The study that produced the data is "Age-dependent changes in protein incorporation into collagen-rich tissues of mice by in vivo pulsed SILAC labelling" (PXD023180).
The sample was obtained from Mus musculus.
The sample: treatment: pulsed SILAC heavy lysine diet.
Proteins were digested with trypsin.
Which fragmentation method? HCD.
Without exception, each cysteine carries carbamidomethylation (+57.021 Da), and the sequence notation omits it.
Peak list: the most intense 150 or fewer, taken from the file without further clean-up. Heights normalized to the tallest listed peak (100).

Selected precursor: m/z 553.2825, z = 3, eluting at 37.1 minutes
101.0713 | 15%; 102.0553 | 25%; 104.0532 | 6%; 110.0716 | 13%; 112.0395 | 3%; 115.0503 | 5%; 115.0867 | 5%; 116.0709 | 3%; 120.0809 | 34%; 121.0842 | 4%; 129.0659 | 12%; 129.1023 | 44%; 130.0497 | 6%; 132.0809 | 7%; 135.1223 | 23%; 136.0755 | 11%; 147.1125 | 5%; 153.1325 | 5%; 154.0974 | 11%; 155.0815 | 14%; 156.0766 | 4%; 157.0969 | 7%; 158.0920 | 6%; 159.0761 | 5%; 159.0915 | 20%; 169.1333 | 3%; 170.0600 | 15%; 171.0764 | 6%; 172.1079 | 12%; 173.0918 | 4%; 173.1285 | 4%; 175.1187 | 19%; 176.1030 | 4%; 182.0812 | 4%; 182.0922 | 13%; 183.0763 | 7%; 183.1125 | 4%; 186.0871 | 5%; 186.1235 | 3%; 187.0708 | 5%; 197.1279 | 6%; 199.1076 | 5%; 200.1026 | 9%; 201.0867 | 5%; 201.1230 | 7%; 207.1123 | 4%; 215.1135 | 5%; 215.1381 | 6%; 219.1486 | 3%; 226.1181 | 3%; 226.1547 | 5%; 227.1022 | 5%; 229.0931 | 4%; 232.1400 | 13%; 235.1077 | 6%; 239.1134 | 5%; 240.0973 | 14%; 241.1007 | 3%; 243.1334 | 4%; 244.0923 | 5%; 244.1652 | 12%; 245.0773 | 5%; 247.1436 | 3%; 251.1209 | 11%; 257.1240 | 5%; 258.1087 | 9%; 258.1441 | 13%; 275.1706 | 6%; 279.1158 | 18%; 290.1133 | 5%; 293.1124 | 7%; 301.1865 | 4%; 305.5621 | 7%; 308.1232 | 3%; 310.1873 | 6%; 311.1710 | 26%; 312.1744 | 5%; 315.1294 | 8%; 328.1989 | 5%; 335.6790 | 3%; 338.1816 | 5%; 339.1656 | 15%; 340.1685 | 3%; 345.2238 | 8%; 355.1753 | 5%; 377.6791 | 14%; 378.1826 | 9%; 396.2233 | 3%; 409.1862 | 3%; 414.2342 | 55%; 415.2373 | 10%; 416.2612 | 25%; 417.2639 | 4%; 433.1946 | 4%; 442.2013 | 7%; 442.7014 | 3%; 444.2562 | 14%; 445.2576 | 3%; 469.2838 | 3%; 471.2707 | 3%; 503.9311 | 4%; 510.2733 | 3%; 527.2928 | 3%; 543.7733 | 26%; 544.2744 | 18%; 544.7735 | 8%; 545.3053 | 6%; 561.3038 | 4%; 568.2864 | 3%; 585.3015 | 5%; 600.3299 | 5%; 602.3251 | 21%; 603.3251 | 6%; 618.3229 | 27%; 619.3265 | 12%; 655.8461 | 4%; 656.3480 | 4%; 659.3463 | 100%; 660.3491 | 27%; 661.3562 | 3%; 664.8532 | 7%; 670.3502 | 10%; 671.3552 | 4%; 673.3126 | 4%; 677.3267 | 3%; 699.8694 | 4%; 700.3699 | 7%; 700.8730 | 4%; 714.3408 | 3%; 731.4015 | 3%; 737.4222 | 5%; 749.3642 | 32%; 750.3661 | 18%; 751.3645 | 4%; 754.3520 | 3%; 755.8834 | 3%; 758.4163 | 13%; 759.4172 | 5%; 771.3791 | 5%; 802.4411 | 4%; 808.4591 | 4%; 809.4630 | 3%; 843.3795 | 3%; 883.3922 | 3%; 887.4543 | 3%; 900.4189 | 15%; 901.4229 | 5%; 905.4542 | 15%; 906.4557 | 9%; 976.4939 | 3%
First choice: WGKVNADEVGGEALGR - high
Mods: none
Molecular formula: C71H112N22O24
Calculated mass: 1656.8220 Da
Matched intensity: 32%
Cleavages seen: 11 of 15
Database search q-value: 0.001
Observed mass: 1656.826 Da
Order not fixed by the main ion series: W1-V4, N5-A6
Fragment ions:
ion	m/z
Imm-E	102.06
y1-NH3	158.09
Imm-W	159.09
y1	175.12
y2-NH3	215.11
y2	232.14
GEA-H2O internal	240.10
GEA-H2O internal+i	241.10
GGE internal	244.09
GEA internal	258.11
GGEA internal	315.13
y3-NH3	328.20
y3	345.22
b3-NH3	355.18
b7-NH3(2+)	377.68
b7-NH3(2+)+i	378.18
y4	416.26
y4+i	417.26
b8-NH3(2+)	442.20
b8-NH3(2+)+i	442.70
b4	471.27
y5-H2O	527.29
y5	545.31
b5-NH3	568.29
y6-NH3	585.30
y6	602.33
y6+i	603.33
b6	656.35
y7	659.35
y7+i	660.35
y7+2i	661.36
b7-NH3	754.35
y8	758.42
y8+i	759.42
b7	771.38
b8-NH3	883.39
y9	887.45
b8	900.42
b8+i	901.42